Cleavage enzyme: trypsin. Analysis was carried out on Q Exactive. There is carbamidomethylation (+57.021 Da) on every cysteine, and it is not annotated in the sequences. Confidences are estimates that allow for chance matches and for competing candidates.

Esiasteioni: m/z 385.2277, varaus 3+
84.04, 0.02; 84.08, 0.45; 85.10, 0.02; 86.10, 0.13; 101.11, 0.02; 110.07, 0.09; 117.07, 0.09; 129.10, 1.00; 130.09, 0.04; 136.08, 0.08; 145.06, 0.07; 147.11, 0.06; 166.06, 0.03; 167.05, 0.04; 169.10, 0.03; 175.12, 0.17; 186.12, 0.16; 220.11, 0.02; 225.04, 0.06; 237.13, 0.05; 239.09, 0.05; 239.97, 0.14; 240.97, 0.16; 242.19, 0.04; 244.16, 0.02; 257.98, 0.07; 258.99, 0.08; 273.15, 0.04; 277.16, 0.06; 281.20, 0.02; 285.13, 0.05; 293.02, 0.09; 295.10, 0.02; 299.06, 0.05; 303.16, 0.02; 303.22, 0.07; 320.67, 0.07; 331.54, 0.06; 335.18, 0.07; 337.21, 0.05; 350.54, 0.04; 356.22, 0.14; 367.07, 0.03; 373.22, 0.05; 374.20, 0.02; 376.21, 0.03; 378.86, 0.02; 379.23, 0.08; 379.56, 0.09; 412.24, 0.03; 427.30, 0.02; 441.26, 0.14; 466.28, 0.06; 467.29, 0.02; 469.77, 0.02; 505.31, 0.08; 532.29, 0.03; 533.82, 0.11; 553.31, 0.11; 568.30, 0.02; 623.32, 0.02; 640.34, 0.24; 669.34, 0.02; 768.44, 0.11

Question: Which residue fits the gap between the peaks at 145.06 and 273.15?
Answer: The spacing comes out at 128.09. That corresponds to lysine (K), residue mass 128.09.

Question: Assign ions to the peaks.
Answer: 84.08 imm(K-NH3), 86.10 imm(L/I), 101.11 imm(K), 117.07 a2+, 136.08 imm(Y), 145.06 b2+, 175.12 y1+, 273.15 b3+, 277.16 y4++, 303.22 y2+, 320.67 y5++, 337.21 y8+++, 356.22 y9+++, 376.21 y6-NH3++, 379.23 precursor-H2O+++, 379.56 precursor-NH3+++, 441.26 y7++, 466.28 y3+, 505.31 y8++, 533.82 y9++, 553.31 y4+, 623.32 y5-NH3+, 640.34 y5+, 768.44 y6+

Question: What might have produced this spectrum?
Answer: SGKIKSSYKR
Match confidence: firm